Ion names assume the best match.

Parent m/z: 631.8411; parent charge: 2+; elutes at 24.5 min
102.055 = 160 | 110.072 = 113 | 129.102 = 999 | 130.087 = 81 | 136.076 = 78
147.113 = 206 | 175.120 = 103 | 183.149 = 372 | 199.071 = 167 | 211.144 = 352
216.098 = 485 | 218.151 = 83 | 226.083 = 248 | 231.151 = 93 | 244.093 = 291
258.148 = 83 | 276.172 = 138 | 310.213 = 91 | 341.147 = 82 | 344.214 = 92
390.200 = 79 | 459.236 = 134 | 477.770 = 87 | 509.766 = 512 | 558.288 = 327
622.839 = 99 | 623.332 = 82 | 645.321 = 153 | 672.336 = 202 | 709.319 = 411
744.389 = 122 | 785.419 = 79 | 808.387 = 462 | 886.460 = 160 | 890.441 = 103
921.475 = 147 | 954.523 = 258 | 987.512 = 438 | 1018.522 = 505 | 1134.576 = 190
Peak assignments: immonium E (102.06), y1-H2O (129.10), y1-NH3 (130.09), y1 (147.11), y2-H2O (258.15), b2 (276.17), y3 (390.20), y5 (558.29), parent-H2O^2 (622.84), parent-NH3^2 (623.33), y6 (672.34), y7 (785.42), y8 (886.46), b9 (987.51), y10 (1134.58)
Ranking: {"KFTTINPANEK": "99%"}
Mods: none
Elemental formula: C56H91N15O18
Monoisotopic mass: 1261.6667 Da
Cleavages seen: 9 of 10
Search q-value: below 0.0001
Source protein: Aldehyde dehydrogenase domain-containing protein (100119724, A0A7M7QAD0)
Location: 32-42

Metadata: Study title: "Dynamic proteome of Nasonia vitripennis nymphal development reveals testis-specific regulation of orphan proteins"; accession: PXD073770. Source species: Nasonia vitripennis. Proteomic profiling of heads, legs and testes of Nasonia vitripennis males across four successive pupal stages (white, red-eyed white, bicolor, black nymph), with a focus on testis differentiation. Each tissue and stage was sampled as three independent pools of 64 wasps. The digestion used trypsin. Spectra from Q Exactive HF.